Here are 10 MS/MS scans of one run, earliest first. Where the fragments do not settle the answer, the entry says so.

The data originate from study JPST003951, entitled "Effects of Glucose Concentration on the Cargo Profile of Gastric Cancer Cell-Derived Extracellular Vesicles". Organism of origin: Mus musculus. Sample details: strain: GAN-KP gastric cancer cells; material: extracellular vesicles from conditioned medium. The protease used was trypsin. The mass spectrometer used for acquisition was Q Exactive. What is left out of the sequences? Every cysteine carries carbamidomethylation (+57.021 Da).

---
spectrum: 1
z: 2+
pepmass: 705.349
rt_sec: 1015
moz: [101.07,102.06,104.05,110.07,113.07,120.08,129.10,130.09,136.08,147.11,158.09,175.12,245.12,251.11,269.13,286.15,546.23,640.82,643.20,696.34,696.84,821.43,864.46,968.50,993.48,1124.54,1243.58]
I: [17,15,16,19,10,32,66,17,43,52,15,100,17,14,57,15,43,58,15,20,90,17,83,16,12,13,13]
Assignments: 175.12 = y1; 864.46 = y7; 993.48 = y8; 1124.54 = y9; 640.82 = y10²⁺; 286.15 = b2; 546.23 = b4; 158.09 = y1-NH3; 245.12 = y2-NH3; 269.13 = b2-NH3; 102.06 = a1; 696.34 = precursor-H2O²⁺; 696.84 = precursor-NH3²⁺; 101.07 = imm(Q); 104.05 = imm(M); 136.08 = imm(Y)
Best candidate: ERMEPTYQLSR, 0.99
Calculated monoisotopic mass: 1408.6769 Da

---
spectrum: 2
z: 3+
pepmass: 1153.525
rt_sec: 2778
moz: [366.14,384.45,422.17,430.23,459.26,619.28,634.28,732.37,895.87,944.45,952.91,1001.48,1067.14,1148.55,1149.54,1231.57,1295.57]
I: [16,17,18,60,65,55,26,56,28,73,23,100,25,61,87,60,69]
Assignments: 459.26 = y5; 619.28 = y6; 732.37 = y7; 944.45 = y9; 1001.48 = y10; 1148.55 = y11; 1295.57 = y12; 1231.57 = b11-NH3
Best candidate: LFPSGLDQKDM[Oxidation]HGDSEYNIM[Oxidation]FGPDICGPGTK, 0.60; another sequence or form, 0.40

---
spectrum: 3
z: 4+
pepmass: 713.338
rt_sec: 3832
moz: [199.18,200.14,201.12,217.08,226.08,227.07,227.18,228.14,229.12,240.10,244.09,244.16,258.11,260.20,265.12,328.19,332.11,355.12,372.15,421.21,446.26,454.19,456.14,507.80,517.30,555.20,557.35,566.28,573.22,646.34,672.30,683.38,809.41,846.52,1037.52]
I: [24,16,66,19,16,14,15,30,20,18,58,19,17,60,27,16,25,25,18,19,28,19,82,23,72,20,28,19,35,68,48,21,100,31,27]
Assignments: 260.20 = y2; 446.26 = y4; 517.30 = y5; 646.34 = y6; 809.41 = y7; 1037.52 = y9; 244.09 = b2; 573.22 = b5; 226.08 = b2-H2O; 227.07 = b2-NH3; 456.14 = b4-H2O; 555.20 = b5-H2O; 200.14 = internal-VQ-CO; 201.12 = internal-DL-CO; 217.08 = internal-SE; 228.14 = internal-VQ; 229.12 = internal-DL; 240.10 = internal-EAG-H2O; 258.11 = internal-EAG; 328.19 = internal-DLV; 332.11 = internal-SED; 372.15 = internal-QQD
Best candidate: ENDDVVSEDLVQQDVQDLYEAGELK, 0.90
Calculated monoisotopic mass: 2849.3091 Da

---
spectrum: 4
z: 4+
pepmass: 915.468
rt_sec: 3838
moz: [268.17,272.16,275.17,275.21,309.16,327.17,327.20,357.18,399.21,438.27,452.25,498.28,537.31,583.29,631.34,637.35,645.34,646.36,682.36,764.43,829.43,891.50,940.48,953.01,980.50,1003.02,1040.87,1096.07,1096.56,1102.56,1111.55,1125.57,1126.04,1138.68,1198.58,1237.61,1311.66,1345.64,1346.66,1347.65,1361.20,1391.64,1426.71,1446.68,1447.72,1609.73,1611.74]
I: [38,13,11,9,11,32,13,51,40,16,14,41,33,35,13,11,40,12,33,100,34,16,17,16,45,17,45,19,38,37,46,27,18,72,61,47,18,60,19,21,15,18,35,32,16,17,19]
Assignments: 275.21 = y2; 438.27 = y3; 764.43 = y6; 980.50 = y8; 1111.55 = y9; 1198.58 = y10; 1345.64 = y11; 1446.68 = y12; 1609.73 = y13; 1237.61 = y21²⁺; 357.18 = b3; 268.17 = internal-PGL; 309.16 = internal-PQT-H2O; 327.17 = internal-PQT; 399.21 = internal-PGLM; 452.25 = internal-PSPGL; 498.28 = internal-PGLMV; 583.29 = internal-PSPGLM; 645.34 = internal-PGLMVF
Best candidate: DQIPSPGLMVFPKPQTALEYTFSMSEPQTYKK, 0.90
Calculated monoisotopic mass: 3657.8099 Da

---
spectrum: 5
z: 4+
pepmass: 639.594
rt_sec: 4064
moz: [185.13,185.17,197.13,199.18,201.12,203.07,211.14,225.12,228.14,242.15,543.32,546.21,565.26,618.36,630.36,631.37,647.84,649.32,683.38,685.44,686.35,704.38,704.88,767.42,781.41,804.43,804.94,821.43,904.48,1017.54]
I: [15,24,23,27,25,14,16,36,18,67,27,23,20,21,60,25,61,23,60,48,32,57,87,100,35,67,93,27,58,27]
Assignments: 543.32 = y5; 630.36 = y6; 767.42 = y7; 904.48 = y8; 647.84 = y11²⁺; 704.38 = y12²⁺; 804.43 = y14²⁺; 242.15 = b2; 686.35 = b6; 225.12 = b2-NH3; 185.13 = internal-LA; 201.12 = internal-SI; 211.14 = internal-PL; 228.14 = internal-IN; 704.88 = y12²⁺ 13C; 804.94 = y14²⁺ 13C
Best candidate: LQLAMEYVSIINYLHHSPLGTR, 0.90
Calculated monoisotopic mass: 2554.3366 Da

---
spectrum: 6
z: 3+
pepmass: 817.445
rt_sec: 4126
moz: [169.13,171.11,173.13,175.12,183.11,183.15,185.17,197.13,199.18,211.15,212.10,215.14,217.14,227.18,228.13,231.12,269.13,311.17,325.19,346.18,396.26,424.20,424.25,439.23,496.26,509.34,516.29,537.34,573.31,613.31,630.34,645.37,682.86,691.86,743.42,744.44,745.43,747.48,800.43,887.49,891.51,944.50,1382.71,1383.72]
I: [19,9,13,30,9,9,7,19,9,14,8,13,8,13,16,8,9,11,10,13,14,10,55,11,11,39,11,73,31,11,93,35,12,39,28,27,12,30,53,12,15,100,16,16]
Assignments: 175.12 = y1; 346.18 = y4; 516.29 = y6; 573.31 = y7; 630.34 = y8; 743.42 = y9; 800.43 = y10; 887.49 = y11; 944.50 = y12; 1382.71 = y18; 691.86 = y18²⁺; 197.13 = b2; 311.17 = b4; 424.25 = b5; 537.34 = b6; 747.48 = b8; 613.31 = y8-NH3; 682.86 = y18-H2O²⁺; 169.13 = a2; 396.26 = a5; 509.34 = a6; 171.11 = internal-GL; 183.15 = internal-LP-CO; 199.18 = internal-LL-CO; 211.15 = internal-LP; 212.10 = internal-PGG; 227.18 = internal-LL; 228.13 = internal-GGL; 269.13 = internal-PGGG; 439.23 = internal-PGGGGL; 1383.72 = y18 13C
Best candidate: PVGGLLPLFSSPGGGGLGSGLGGGLGGGR, 0.99
Calculated monoisotopic mass: 2449.3078 Da

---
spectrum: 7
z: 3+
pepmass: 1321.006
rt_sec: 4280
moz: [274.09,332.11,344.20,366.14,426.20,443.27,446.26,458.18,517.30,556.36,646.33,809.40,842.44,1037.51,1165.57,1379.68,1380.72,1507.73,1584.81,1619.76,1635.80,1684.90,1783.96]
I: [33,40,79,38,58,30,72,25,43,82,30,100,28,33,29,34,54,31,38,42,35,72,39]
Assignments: 446.26 = y4; 517.30 = y5; 646.33 = y6; 809.40 = y7; 1037.51 = y9; 1165.57 = y10; 1379.68 = y12; 1507.73 = y13; 1635.80 = y14; 344.20 = b3; 443.27 = b4; 556.36 = b5; 1584.81 = b14; 842.44 = b15²⁺; 332.11 = internal-SED
Best candidate: MLVVLLQGTRENDDVVSEDLVQQDVQDLYEAGELK, 0.90
Calculated monoisotopic mass: 3959.9674 Da

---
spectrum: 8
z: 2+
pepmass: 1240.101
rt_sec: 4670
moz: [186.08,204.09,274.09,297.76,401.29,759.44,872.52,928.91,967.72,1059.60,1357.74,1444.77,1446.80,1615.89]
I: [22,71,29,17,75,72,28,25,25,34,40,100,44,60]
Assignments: 401.29 = y3; 759.44 = y7; 872.52 = y8; 1357.74 = y12; 1444.77 = y13
Best candidate: WDNNYGDGISPMAWIGSVDILR, 0.60; another sequence or form, 0.40

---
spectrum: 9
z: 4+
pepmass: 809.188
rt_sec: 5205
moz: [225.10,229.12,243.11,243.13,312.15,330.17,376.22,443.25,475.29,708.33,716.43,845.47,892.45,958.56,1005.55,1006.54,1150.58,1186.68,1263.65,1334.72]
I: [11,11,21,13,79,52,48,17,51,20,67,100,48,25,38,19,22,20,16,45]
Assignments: 376.22 = y4; 475.29 = y5; 716.43 = y8; 845.47 = y9; 958.56 = y10; 1186.68 = y12; 1006.54 = y29³⁺; 330.17 = b3; 443.25 = b4; 1150.58 = b11; 1263.65 = b12; 1334.72 = b13; 312.15 = b3-H2O; 225.10 = internal-SH; 229.12 = internal-LD; 243.11 = internal-NQ; 243.13 = internal-LE
Best candidate: DTLLPVSHSEALALMNQNLDLLEGAIVSAAK, 0.90
Calculated monoisotopic mass: 3232.7013 Da

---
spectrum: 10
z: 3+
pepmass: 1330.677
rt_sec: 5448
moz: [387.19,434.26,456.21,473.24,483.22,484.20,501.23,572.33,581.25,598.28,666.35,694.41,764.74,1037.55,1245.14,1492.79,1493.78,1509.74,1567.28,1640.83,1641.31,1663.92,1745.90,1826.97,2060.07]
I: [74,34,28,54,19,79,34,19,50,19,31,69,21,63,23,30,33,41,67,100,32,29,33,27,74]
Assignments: 434.26 = y4; 694.41 = y6; 1037.55 = y9; 1492.79 = y13; 2060.07 = y18; 387.19 = b4; 501.23 = b5; 598.28 = b6; 483.22 = b5-H2O; 484.20 = b5-NH3; 581.25 = b6-NH3; 473.24 = internal-PIFD; 1493.78 = y13 13C
Best candidate: TGIDNPIFDTEEGIVLESPHYAVNILDVEDLFSSLK, 0.60; another sequence or form, 0.40